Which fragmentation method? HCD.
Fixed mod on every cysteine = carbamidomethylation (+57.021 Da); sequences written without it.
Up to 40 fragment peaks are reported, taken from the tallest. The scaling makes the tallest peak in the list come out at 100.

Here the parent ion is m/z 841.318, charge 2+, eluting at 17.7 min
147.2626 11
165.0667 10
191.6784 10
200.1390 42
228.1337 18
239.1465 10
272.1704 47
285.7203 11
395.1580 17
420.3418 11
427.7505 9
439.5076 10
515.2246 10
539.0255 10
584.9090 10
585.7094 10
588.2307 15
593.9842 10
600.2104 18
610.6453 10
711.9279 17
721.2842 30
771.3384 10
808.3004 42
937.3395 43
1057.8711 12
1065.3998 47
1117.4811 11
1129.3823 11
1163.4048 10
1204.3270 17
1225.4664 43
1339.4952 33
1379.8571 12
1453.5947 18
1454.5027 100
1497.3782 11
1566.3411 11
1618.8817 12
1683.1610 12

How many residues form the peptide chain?
13 residues long.

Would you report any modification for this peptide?
No, none to report.

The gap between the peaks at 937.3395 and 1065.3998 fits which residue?
The two peaks differ by 128.0603; this matches glutamine (Q), residue mass 128.0586.

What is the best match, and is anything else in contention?
QVDNCQESCCEPR - 99%

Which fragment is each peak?
ion	m/z
a2	200.14
b2	228.13
y2	272.17
b5-NH3	600.21
y5	721.28
y6	808.30
y7	937.34
y8	1065.40
y10	1339.50
y11	1454.50

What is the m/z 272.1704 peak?
m/z 272.1704, ion y2, the last 2 residues (PR), charge 1+.

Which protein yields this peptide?
Keratin-associated protein 10-8 (KRTAP10-8, P60410), residues 42 to 54.

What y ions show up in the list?
y2, y5, y6, y7, y8, y10 and y11.

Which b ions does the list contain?
b2.